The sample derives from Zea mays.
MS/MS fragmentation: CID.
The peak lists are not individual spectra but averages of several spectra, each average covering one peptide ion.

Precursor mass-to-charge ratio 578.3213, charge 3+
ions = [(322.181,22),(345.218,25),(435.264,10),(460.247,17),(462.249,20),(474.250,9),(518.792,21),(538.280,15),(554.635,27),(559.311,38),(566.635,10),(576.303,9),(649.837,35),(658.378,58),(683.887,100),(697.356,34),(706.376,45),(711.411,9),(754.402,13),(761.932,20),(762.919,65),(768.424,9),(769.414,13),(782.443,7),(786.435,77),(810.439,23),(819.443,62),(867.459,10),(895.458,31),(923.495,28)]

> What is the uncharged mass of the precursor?
Mass (neutral) 1731.942 Da, computed as (m/z − 1.00728) × 3.

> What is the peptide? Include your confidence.
#1 AHLLFDLHQVVDGLR, 0.99

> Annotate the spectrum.
m/z 322.181: b3
m/z 345.218: y3
m/z 435.264: b4
m/z 460.247: y4
m/z 462.249: y8^2
m/z 474.250: b8^2
m/z 518.792: y9^2
m/z 538.280: b9^2
m/z 554.635: y14^3
m/z 559.311: y5
m/z 576.303: y10^2
m/z 649.837: y11^2
m/z 658.378: y6
m/z 697.356: b6
m/z 706.376: y12^2
m/z 754.402: y13-NH3^2
m/z 762.919: y13^2
m/z 768.424: y7-H2O
m/z 769.414: y7-NH3
m/z 782.443: a7
m/z 786.435: y7
m/z 810.439: b7
m/z 923.495: y8